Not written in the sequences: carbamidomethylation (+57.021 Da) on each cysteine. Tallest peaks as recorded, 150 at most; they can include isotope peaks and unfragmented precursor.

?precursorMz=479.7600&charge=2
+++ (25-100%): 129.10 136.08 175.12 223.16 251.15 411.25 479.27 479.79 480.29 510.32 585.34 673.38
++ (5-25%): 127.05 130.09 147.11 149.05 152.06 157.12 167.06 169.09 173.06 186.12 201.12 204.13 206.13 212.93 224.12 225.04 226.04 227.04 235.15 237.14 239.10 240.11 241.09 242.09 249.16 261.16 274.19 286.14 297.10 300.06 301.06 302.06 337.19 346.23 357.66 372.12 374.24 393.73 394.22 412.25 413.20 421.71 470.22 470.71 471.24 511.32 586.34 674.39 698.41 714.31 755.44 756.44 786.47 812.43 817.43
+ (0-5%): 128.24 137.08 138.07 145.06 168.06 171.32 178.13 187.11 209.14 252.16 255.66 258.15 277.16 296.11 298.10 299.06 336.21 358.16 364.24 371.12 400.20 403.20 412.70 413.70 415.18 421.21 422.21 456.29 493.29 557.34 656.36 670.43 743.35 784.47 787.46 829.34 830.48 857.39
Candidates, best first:
- GDLYVHVR - high
Modifications: none; Elemental formula: C43H67N13O12; Theoretical neutral mass: 957.5032 Da; Precursor mass error: +2.3 ppm; Backbone bonds with an ion: 6 of 7; Taxon: Brucella abortus; Measured neutral mass: 957.505 Da; Order taken from the database: G1-D2
Annotated peaks:
175.12 → y1
274.19 → y2
411.25 → y3
510.32 → y4
255.66 → y4++
673.38 → y5
337.19 → y5++
393.73 → y6++
173.06 → b2
286.14 → b3
394.22 → y3-NH3
493.29 → y4-NH3
656.36 → y5-NH3
145.06 → a2
258.15 → a3
471.24 → precursor-NH3++
336.21 → int. VHV
400.20 → int. YVH
136.08 → imm Y
137.08 → imm Y 13C
511.32 → y4 13C
674.39 → y5 13C

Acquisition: Taxon: Brucella abortus. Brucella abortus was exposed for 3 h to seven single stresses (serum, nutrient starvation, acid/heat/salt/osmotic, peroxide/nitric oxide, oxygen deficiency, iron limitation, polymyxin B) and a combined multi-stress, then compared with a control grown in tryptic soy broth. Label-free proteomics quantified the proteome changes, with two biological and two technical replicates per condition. Experimental condition: strain: 104-M; material: cells. Enzyme: trypsin. Measured on Q Exactive.